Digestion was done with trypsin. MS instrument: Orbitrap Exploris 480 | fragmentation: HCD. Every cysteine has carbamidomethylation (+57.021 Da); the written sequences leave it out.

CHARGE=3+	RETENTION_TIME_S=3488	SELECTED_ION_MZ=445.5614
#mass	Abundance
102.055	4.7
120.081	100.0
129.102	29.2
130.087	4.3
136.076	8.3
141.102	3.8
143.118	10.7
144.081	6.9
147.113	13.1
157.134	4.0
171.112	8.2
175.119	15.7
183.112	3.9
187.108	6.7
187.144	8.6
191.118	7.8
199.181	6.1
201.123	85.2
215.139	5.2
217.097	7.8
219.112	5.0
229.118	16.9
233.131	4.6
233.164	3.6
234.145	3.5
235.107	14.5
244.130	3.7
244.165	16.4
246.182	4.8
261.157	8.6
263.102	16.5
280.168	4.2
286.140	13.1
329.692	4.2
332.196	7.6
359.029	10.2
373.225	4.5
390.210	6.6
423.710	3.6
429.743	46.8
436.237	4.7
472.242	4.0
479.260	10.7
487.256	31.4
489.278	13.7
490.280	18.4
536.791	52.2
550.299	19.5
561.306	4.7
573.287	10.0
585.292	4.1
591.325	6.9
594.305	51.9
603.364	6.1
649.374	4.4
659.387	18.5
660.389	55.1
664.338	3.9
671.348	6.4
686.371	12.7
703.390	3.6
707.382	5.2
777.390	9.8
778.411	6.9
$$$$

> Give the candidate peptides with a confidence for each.
1. FDVDGIEEVRR (confidence 99%)

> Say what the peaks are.
175.12 = y1, 280.17 = y4²⁺, 429.74 = y7²⁺, 487.26 = y8²⁺, 536.79 = y9²⁺, 594.31 = y10²⁺, 263.10 = b2, 671.35 = y5-NH3, 235.11 = a2, 286.14 = internal DGI, 102.06 = imm. E, 120.08 = imm. F
Probably mixed in: LTKDDIVAFANK, charge 3, m/z 445.58; its peaks: 147.11 = y1, 215.14 = b2, 261.16 = y2, 479.26 = y4, 550.30 = y5, 573.29 = b5, 686.37 = b6